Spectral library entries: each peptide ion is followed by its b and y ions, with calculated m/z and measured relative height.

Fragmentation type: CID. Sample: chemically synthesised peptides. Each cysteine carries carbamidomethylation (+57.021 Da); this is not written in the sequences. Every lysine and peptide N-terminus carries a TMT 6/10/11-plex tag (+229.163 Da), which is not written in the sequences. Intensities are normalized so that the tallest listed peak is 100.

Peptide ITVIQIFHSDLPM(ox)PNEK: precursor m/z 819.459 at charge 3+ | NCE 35
343.254 1 b(1)
376.276 10 y(1)
444.302 3 b(2)
480.755 10 y(6)++
505.318 4 y(2)
537.297 3 y(7)++
543.370 5 b(3)
591.366 18 b(8)++
619.361 1 y(3)
634.882 10 b(9)++
638.326 1 y(9)++
656.454 3 b(4)
692.395 86 b(10)++
706.856 5 y(10)++
716.414 26 y(4)
748.937 100 b(11)++
780.390 4 y(11)++
784.513 11 b(5)
797.464 7 b(12)++
836.932 1 y(12)++
863.449 4 y(5)
870.981 15 b(13)++
897.597 23 b(6)
957.503 7 y(14)++
960.502 44 y(6)
976.529 3 b(15)++
1041.051 3 b(16)++
1044.666 11 b(7)
1057.561 4 y(16)++
1073.586 7 y(7)
1181.724 1 b(8)
1188.613 4 y(8)
1275.645 5 y(9)
1383.783 3 b(10)
1496.867 4 b(11)

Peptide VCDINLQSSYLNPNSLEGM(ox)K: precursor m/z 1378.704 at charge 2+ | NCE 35
489.269 6 b(2)
580.333 10 y(3)
604.296 61 b(3)
709.375 6 y(4)
717.380 16 b(4)
822.459 3 y(5)
831.423 39 b(5)
909.491 6 y(6)
944.507 39 b(6)
1023.534 3 y(7)
1072.566 52 b(7)
1120.587 71 y(8)
1159.598 23 b(8)
1234.630 35 y(9)
1246.630 16 b(9)
1347.714 74 y(10)
1409.693 23 b(10)
1510.777 10 y(11)
1522.777 52 b(11)
1597.809 13 y(12)
1636.820 100 b(12)
1684.841 16 y(13)
1733.873 3 b(13)
1812.900 6 y(14)
1847.916 6 b(14)
1925.984 3 y(15)

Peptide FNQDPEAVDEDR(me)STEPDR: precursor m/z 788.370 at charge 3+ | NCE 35
377.239 2 b(1)
387.199 13 y(3)
437.723 15 y(7)++
491.282 2 b(2)
495.236 6 y(8)++
516.241 3 y(4)
559.757 23 y(9)++
617.289 4 y(5)
619.340 3 b(3)
666.805 1 y(11)++
702.323 16 y(12)++
704.321 4 y(6)
734.367 75 b(4)
766.845 63 y(13)++
815.371 100 y(14)++
830.394 2 b(12)++
872.885 3 y(15)++
874.438 4 y(7)
924.434 2 b(14)++
960.462 7 b(6)
988.955 16 b(15)++
989.465 22 y(8)
1031.500 4 b(7)
1094.995 40 b(17)++
1130.568 2 b(8)
1245.595 9 b(9)
1374.637 2 b(10)
1489.664 5 b(11)

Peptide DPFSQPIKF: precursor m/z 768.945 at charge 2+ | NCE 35
345.197 58 b(1)
442.250 3 b(2)
523.344 21 y(2)
589.318 9 b(3)
596.850 5 y(8)++
636.428 4 y(3)
676.350 11 b(4)
686.405 59 b(8)++
733.481 86 y(4)
804.409 35 b(5)
861.540 7 y(5)
901.462 3 b(6)
948.572 18 y(6)
1014.546 13 b(7)
1095.640 4 y(7)
1192.693 100 y(8)

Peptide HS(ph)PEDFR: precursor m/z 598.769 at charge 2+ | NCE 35
175.119 3 y(1)
283.632 1 y(4)++
322.187 100 y(2)
367.229 6 b(1)
415.658 2 y(6)++
437.214 17 y(3)
438.179 3 b(5)++
511.713 4 b(6)++
534.227 29 b(2)
566.257 49 y(4)
631.280 1 b(3)
663.310 58 y(5)
760.323 4 b(4)
830.308 3 y(6)
875.350 66 b(5)
1022.418 4 b(6)